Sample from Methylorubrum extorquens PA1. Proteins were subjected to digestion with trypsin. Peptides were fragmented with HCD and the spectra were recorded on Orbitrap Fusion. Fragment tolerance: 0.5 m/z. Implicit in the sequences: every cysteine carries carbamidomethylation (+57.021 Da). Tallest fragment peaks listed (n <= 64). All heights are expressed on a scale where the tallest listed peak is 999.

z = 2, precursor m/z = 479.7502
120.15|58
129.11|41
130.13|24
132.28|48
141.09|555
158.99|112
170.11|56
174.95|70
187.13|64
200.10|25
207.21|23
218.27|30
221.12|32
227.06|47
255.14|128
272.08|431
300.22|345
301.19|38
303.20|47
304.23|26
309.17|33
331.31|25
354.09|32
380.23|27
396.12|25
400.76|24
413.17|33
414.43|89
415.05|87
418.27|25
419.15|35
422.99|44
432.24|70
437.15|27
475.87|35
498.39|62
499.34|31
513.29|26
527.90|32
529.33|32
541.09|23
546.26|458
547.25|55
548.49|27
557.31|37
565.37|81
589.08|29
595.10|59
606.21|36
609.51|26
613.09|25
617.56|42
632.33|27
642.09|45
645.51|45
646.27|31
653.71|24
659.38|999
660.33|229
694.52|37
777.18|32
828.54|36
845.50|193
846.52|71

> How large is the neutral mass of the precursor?
957.486 Da, calculated as (m/z − 1.00728) × 2.

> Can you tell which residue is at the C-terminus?
Arginine (R).

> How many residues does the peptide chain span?
The peptide is 7 residues long.

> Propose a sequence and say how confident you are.
IWINCPR, 99%

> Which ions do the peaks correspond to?
mz,ion
432.24,y3 +CPR
546.26,y4 +N
659.38,y5 +I
845.50,y6 +W
300.22,b2 +IW
255.14,y2-NH3
272.08,y2 or a2
158.99,immonium W
547.25,y4 13C
660.33,y5 13C
846.52,y6 13C

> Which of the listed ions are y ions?
y3, y4, y5 and y6.

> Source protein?
Putative pyridoxamine 5'-phosphate oxidase, putative flavin-nucleotide-binding protein (TK0001_0051, A0A2N9AH12), residues 147 to 153 (not unique: other genes encoding it, 2).

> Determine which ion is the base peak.
m/z 659.38: y5, the last 5 residues (INCPR), charge 1+.

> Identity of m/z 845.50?
You are looking at y6 at m/z 845.50, which corresponds to the last 6 residues (WINCPR), charge 1+.